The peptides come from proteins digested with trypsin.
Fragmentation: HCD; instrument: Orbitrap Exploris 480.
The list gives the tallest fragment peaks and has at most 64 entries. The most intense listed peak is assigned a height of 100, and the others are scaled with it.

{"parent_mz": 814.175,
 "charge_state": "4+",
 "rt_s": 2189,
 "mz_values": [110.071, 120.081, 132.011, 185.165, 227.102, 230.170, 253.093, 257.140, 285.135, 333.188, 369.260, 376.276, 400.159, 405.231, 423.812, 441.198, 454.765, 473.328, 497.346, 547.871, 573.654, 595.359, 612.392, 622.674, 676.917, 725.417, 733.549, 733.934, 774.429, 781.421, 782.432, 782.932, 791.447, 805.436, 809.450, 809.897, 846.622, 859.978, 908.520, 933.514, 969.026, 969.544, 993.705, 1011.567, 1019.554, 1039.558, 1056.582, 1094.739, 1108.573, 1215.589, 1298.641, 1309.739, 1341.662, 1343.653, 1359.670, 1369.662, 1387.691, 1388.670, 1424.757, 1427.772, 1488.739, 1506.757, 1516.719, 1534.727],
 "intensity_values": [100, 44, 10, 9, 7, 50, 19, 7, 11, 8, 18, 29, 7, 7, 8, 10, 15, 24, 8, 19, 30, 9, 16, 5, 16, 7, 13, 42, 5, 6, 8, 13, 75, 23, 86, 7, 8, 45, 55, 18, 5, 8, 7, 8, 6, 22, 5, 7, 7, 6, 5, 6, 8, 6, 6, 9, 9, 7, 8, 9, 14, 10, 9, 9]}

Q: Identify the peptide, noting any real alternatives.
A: {"[TMT6plex]-RPEVDVMC[Carbamidomethyl]TAFHDNEETFLK[TMT6plex]K[TMT6plex]": 0.90}

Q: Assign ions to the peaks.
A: H immonium (110.071) | F immonium (120.081) | internal PE (227.102) | intact tag (230.170) | internal HD (253.093) | internal FH-CO (257.140) | internal FH (285.135) | y1 (376.276) | internal FHD (400.159) | y3++ (423.812) | internal PEVD (441.198) | y4++ (497.346) | y5++ (547.871) | y10+++ (573.654) | y6++ (612.392) | y11+++ (622.674) | y7++ (676.917) | y8-NH3++ (725.417) | y8++ (733.934) | y9-NH3++ (782.932) | y9++ (791.447) | y3 (846.622) | y10++ (859.978) | y11++ (933.514) | y12++ (969.026) | y13++ (1019.554) | y5 (1094.739)

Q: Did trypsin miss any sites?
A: After K20; 1 in total.

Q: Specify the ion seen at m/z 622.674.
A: Peak m/z 622.674 -> y11+++: the last 11 residues (FHDNEETFLKK), charge 3+.